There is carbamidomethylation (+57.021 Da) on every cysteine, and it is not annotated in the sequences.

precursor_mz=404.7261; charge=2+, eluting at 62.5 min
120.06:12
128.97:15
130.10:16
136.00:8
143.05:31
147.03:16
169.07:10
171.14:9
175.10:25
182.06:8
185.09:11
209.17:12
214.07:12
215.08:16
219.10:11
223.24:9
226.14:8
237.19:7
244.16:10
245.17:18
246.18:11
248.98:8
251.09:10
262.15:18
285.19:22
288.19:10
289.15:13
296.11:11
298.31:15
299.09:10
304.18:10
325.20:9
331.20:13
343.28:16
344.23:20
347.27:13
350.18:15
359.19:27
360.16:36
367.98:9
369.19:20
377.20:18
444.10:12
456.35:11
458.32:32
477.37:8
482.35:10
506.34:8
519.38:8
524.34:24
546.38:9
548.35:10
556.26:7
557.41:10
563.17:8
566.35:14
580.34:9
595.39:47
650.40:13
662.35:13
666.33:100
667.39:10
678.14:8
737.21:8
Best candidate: AAAAFMVK (0.99)
PTMs: none
Precursor error: +7.8 ppm
Bond coverage: 7 of 7
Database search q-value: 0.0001
Measured neutral mass: 807.438 Da
Order taken from the database: none
Annotated peaks:
| m/z | ion |
|---|---|
| 120.06 | imm. F |
| 130.10 | y1-NH3+ |
| 143.05 | b2+ |
| 147.03 | y1+ |
| 214.07 | b3+ |
| 246.18 | y2+ |
| 285.19 | b4+ |
| 298.31 | y5++ |
| 359.19 | y3-H2O+ |
| 360.16 | y3-NH3+ |
| 369.19 | y7++ |
| 377.20 | y3+ |
| 506.34 | y4-H2O+ |
| 524.34 | y4+ |
| 563.17 | b6+ |
| 595.39 | y5+ |
| 662.35 | b7+ |
| 666.33 | y6+ |
| 667.39 | y6+ isotope |

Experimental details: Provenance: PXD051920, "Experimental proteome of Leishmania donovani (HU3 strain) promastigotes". This one is from Leishmania donovani. Sample details: strain: HU3; material: promastigote cells; time: mid-logarithmic growth phase; medium: RPMI with 10% fetal bovine serum and hemin. The protease here was trypsin. Which instrument? LTQ Orbitrap Velos. Fragment masses are of low resolution, good to about 0.5 m/z.